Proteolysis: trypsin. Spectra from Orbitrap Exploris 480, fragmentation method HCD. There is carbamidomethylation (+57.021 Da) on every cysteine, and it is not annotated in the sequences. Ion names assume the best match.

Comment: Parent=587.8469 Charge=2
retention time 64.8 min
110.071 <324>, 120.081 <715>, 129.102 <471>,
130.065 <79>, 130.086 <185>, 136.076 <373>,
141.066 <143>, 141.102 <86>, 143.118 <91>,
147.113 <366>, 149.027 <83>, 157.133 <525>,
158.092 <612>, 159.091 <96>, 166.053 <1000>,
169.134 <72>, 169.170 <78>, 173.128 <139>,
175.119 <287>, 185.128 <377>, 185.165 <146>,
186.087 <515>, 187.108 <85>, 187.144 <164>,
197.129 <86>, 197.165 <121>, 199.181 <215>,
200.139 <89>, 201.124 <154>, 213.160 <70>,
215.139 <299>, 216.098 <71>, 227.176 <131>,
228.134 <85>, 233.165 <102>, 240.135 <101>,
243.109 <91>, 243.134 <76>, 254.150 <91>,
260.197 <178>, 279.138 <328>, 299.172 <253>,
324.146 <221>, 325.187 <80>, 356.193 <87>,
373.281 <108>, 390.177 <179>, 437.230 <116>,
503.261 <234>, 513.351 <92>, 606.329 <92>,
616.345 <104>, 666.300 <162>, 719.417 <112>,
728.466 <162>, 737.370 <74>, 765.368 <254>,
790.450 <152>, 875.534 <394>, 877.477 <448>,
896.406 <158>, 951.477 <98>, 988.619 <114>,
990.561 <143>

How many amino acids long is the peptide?
The peptide is 11 residues long.

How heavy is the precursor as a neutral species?
1173.679 Da, i.e. (m/z − 1.00728) × 2.

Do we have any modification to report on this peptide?
The answer is no.

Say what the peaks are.
129.102 y1-H2O | 130.086 y1-NH3 | 147.113 y1 | 157.133 a2 | 185.128 b2 | 260.197 y2 | 606.329 y5 | 719.417 y6 | 790.450 y7 | 877.477 y8 | 990.561 y9

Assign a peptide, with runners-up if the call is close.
{"ALISAINTMIK": "almost certain"}